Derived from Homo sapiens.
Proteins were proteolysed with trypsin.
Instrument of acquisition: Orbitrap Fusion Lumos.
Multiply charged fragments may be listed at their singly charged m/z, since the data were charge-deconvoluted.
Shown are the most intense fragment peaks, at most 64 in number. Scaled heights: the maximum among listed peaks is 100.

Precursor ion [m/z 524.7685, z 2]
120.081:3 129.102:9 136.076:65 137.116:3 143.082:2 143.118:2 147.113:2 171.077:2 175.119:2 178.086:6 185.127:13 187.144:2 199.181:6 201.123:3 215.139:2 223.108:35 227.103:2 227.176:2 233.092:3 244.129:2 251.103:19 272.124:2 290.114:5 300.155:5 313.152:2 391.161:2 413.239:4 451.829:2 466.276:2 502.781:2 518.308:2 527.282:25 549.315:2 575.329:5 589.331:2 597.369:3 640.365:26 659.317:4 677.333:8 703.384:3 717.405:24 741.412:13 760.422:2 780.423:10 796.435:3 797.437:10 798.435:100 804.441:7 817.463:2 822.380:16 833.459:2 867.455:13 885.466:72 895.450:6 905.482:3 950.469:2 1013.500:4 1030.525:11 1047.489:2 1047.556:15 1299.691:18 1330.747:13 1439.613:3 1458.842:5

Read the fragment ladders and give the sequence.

A precursor at m/z 524.7685 with charge 2+ means a neutral mass of 1047.522 Da.

y ladder, read from the C-terminal end, beginning with water plus a proton (19.018):
y1 185.127: +166.109 = R(+10.01)
y2 300.155: +115.028 = D
y3 413.239: +113.084 = L/I
y4 527.282: +114.043 = N
y5 640.365: +113.083 = L/I
y6 741.412: +101.047 = T
y7 798.435: +57.023 = G
y8 885.466: +87.031 = S
Spacing between the final y ion and MH+: 163.06 = Y

matched_peptide = YSGTLNLDR(+10); calculated_mass = 1047.522 Da. The masses do not tell L from I, so that choice is not read from the ladders.

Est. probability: 0.99
What each peak is: [(136.08, "immonium Y"), (185.13, "y_1"), (187.14, "internal TL-CO"), (215.14, "internal TL"), (223.11, "a_2"), (233.09, "b_2-H2O"), (251.10, "b_2"), (290.11, "b_3-H2O"), (300.16, "y_2"), (391.16, "b_4-H2O"), (413.24, "y_3"), (527.28, "y_4"), (640.37, "y_5"), (741.41, "y_6"), (780.42, "y_7-H2O"), (798.44, "y_7"), (867.46, "y_8-H2O"), (885.47, "y_8")]